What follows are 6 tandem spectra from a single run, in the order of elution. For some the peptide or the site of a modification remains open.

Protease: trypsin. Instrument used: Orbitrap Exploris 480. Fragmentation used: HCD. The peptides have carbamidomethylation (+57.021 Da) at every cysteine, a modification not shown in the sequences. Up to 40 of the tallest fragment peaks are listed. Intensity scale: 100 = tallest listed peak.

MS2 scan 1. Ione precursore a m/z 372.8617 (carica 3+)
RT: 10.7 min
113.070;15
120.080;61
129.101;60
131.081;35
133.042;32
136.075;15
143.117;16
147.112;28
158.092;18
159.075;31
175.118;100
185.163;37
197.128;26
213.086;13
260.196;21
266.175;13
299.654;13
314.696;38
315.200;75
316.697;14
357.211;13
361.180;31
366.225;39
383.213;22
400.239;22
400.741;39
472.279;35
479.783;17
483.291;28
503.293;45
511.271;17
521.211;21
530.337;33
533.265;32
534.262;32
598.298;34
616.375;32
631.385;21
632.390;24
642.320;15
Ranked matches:
#1 GTQDAAGVNKR	0.50
Peaks accounted for:
131.081: a2
158.092: y1-NH3
159.075: b2
175.118: y1

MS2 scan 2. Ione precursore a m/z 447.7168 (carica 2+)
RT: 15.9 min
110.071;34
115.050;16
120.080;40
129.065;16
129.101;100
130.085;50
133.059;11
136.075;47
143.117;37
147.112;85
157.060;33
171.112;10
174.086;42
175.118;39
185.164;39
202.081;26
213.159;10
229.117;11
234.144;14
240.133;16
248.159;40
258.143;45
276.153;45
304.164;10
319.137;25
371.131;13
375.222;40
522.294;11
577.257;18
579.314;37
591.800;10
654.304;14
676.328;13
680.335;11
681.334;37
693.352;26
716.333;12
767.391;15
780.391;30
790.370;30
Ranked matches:
#1 NSNGFVEK	0.99
Chemical formula: C38H59N11O14; Stretches of unproven order: none
Peaks accounted for:
120.080: immonium F
129.101: y1-H2O
130.085: y1-NH3
147.112: y1
174.086: a2
202.081: b2
229.117: VE internal
258.143: y2-H2O
276.153: y2
304.164: GFV internal
319.137: NGF internal
375.222: y3
522.294: y4
579.314: y5
676.328: y6-NH3
693.352: y6
780.391: y7

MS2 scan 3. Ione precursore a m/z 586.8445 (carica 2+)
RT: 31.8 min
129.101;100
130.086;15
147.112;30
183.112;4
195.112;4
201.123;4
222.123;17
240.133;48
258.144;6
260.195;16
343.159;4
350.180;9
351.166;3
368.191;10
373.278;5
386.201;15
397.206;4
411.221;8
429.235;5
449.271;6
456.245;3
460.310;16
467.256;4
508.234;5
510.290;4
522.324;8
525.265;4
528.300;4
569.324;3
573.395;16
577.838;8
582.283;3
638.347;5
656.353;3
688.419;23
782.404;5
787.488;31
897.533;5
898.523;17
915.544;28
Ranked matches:
#1 EKQVDISLIK	0.99
Chemical formula: C52H93N13O17; Stretches of unproven order: none
Peaks accounted for:
129.101: y1-H2O
130.086: y1-NH3
147.112: y1
183.112: IS-H2O internal
201.123: IS internal
240.133: b2-H2O
258.144: b2
260.195: y2
343.159: QVD internal
368.191: b3-H2O
373.278: y3
386.201: b3
429.235: DISL internal
449.271: y8-H2O 2+
456.245: QVDI internal
460.310: y4
467.256: b4-H2O
522.324: y9 2+
573.395: y5
577.838: prec-H2O 2+
582.283: b5-H2O
688.419: y6
782.404: b7-H2O
787.488: y7
897.533: y8-H2O
898.523: y8-NH3
915.544: y8

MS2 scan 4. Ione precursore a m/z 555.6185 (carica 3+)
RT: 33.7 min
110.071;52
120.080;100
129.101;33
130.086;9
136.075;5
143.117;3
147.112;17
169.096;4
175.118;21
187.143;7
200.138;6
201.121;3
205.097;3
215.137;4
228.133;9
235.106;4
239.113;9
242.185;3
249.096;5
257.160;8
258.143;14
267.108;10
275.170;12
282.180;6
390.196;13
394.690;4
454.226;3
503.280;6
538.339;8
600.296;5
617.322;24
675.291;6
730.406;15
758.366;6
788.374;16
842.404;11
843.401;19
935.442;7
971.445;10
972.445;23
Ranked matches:
#1 IKETSNDFLNIDQK	0.99
Chemical formula: C72H117N19O26; Stretches of unproven order: I1-K2, E3-D7
Peaks accounted for:
120.080: immonium F
129.101: y1-H2O
130.086: y1-NH3
147.112: y1
200.138: LN-CO internal
228.133: LN internal
242.185: b2
257.160: y2-H2O
258.143: y2-NH3
275.170: y2
390.196: y3
394.690: b7 2+
503.280: y4
600.296: y5-NH3
617.322: y5
730.406: y6
788.374: b7
935.442: b8

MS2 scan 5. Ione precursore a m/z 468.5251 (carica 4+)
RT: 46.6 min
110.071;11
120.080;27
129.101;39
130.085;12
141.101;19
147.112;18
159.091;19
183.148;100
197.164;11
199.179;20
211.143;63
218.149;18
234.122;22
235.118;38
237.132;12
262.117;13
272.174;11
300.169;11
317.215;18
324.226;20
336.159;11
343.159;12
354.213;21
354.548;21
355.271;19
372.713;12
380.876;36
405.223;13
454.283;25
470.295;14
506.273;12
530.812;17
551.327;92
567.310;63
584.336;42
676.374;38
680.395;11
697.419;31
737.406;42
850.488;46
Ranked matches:
#1 KLIDNLNPIIWPHVAK	0.99
Chemical formula: C89H143N23O21; Stretches of unproven order: K1-I3, P8-I9, P12-H13
Peaks accounted for:
110.071: immonium H
129.101: y1-H2O
130.085: y1-NH3
147.112: y1
159.091: immonium W
183.148: PI-CO internal
211.143: PI internal
218.149: y2
235.118: PH internal
237.132: HV internal
272.174: IW-CO internal
300.169: IW internal
317.215: y3
324.226: PII internal
343.159: IDN internal
354.213: y9 3+
354.548: y9 3+ M+1
355.271: b3
405.223: PHVA internal
470.295: b4
506.273: y13 3+
530.812: y9 2+
551.327: y5
567.310: b5-NH3
584.336: b5
680.395: b6-NH3
697.419: b6
737.406: y6
850.488: y7

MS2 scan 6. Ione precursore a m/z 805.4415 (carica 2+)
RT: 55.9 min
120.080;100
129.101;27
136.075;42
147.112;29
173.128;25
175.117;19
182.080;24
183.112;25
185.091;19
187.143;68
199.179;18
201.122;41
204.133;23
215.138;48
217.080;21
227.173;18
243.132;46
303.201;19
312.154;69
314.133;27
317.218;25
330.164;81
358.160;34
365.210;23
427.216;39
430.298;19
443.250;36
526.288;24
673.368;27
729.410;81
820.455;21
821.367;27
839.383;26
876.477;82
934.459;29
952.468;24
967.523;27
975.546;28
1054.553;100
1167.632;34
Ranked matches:
#1 LSELISFFNEIGIK	0.99
Chemical formula: C76H120N16O22; Stretches of unproven order: L1-S2, F8-E10, G12-I13
Peaks accounted for:
120.080: immonium F
129.101: y1-H2O
147.112: y1
173.128: a2
183.112: b2-H2O
199.179: LI-CO internal
201.122: b2
215.138: EL-CO internal
217.080: SE internal
227.173: LI internal
243.132: EL internal
312.154: b3-H2O
317.218: y3
330.164: b3
430.298: y4
443.250: b4
820.455: y7
967.523: y8
1054.553: y9
1167.632: y10